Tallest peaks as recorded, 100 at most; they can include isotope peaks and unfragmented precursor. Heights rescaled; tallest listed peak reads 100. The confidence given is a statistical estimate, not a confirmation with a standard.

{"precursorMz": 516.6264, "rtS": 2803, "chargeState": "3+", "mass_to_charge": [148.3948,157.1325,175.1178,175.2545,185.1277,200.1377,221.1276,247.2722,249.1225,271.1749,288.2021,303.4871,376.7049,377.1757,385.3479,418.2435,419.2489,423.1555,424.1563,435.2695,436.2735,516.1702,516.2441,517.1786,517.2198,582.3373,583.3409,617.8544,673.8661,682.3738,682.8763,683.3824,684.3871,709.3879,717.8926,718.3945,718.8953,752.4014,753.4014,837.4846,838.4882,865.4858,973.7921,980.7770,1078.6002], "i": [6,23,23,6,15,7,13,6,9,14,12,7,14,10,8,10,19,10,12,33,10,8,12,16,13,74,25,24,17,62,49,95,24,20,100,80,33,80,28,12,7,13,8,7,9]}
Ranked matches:
- LAERPANLTFFLR - very high, 99%
Mods: none
Theoretical neutral mass: 1546.8620 Da
Mass error: -3.0 ppm
Explained intensity: 84%
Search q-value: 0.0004
Organism: Mycolicibacterium smegmatis
Stretches of unproven order: P5-N7
Marked peaks:
175.1178	y1
288.2021	y2
435.2695	y3
582.3373	y4
683.3824	y5
1078.6002	y9
617.8544	y10^2
682.3738	y11^2
717.8926	y12^2
185.1277	b2
752.4014	b7
376.7049	b7^2
865.4858	b8
271.1749	y2-17
418.2435	y3-17
673.8661	y11-17^2
157.1325	a2
837.4846	a8
221.1276	internal TF-28
249.1225	internal TF
436.2735	y3 13C
583.3409	y4 13C
682.8763	y11^2 13C
684.3871	y5 13C
718.3945	y12^2 13C
718.8953	y12^2 13C2
753.4014	b7 13C
838.4882	a8 13C

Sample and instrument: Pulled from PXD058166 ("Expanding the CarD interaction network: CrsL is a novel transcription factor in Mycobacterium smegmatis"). Sample source (organism): Mycolicibacterium smegmatis. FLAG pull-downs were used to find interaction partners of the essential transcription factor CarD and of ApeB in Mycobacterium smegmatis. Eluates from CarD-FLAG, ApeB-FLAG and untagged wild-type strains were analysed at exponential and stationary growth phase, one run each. Recorded for this sample: material: cells; genotype: CarD-FLAG; treatment: anhydrotetracycline induction; dose: 1 ng/mL anhydrotetracycline; time: stationary phase (24 h); medium: Middlebrook 7H9 with 0.2% glycerol and 0.05% Tween 80; extract: anti-FLAG immunoprecipitation eluate. Digestion: trypsin. Mass spectrometer: Orbitrap Fusion Lumos. Fragmentation method: HCD.